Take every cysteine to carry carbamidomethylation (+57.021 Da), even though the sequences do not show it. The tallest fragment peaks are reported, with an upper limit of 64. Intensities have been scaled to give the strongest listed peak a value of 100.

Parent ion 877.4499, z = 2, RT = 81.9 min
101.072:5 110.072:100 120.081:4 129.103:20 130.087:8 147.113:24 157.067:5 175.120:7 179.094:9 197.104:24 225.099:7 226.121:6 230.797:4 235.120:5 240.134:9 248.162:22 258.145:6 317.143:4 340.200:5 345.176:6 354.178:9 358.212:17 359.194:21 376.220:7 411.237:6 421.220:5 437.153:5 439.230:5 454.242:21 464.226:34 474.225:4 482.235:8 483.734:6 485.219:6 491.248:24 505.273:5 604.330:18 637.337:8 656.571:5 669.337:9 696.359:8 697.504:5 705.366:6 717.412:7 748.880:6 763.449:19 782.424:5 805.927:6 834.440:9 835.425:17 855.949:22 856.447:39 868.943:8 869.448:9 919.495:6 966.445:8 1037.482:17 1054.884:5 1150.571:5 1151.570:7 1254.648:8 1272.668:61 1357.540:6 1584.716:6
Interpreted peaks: 101.07 (imm. Q) | 110.07 (imm. H) | 129.10 (y1-18) | 130.09 (y1-17) | 147.11 (y1) | 197.10 (int SH-28) | 225.10 (int SH) | 226.12 (int PQ) | 235.12 (int HP) | 240.13 (b2-18) | 248.16 (y2) | 258.15 (b2) | 345.18 (b3) | 354.18 (int PQQ) | 358.21 (y3-18) | 359.19 (y3-17) | 376.22 (y3) | 454.24 (a4) | 464.23 (b4-18) | 474.23 (y4-17) | 482.24 (b4) | 483.73 (b8^2+) | 485.22 (int PQQM) | 491.25 (y4) | 604.33 (y5) | 669.34 (int PQQMAL) | 696.36 (y12-18^2+) | 705.37 (y12^2+) | 717.41 (y6) | 748.88 (y13^2+) | 868.94 (precursor-17^2+) | 869.45 (precursor-17^2+ isotope) | 919.50 (y8) | 966.45 (b8) | 1037.48 (b9) | 1150.57 (b10) | 1254.65 (y11-18) | 1272.67 (y11)
Possible peptides:
* [+43.0058]-TLSHPQQMALLDQTK - 0.75
* another sequence or form - 0.25

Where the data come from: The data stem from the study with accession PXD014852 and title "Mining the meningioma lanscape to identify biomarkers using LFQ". The sample was taken from Homo sapiens. Recorded for this sample: material: brain tumor tissue; clinical group: meningioma. Digestion: trypsin. Tandem mass spectra were obtained on Q Exactive by means of HCD fragmentation.